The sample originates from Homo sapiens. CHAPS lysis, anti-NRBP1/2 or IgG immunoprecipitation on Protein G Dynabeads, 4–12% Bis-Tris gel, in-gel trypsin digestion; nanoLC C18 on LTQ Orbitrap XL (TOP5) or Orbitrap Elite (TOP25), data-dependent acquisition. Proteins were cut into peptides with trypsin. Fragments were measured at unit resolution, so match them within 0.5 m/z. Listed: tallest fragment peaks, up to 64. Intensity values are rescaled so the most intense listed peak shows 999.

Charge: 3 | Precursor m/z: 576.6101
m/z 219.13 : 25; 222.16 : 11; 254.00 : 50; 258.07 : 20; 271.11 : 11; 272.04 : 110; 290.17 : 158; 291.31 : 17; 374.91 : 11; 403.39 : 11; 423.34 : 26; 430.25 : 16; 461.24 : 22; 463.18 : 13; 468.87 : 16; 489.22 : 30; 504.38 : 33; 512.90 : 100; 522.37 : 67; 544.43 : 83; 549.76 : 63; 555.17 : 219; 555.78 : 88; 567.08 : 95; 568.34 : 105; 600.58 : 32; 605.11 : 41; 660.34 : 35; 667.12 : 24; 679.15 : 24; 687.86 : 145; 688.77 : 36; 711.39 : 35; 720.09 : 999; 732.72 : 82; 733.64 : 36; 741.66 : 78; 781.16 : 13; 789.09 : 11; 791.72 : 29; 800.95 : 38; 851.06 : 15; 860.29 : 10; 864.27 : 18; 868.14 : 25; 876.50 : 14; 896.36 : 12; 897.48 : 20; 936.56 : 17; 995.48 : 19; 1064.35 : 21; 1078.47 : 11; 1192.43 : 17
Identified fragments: {"219.13": "a2", "272.04": "y2-H2O", "290.17": "y2", "512.90": "y8 2+", "568.34": "y9-H2O 2+", "720.09": "b12 2+", "732.72": "y12-H2O 2+", "741.66": "y12 2+", "791.72": "b13 2+", "995.48": "b8"}
ID: M[+15.9949]VQEAEKYKAEDE[+14.0157]K, 80%; else M[+15.9949]VQEAEKYKAE[+14.0157]DEK, 5%
Too few site-determining ions to place the modification firmly.
Protein: Heat shock cognate 71 kDa protein (HSPA8, P11142)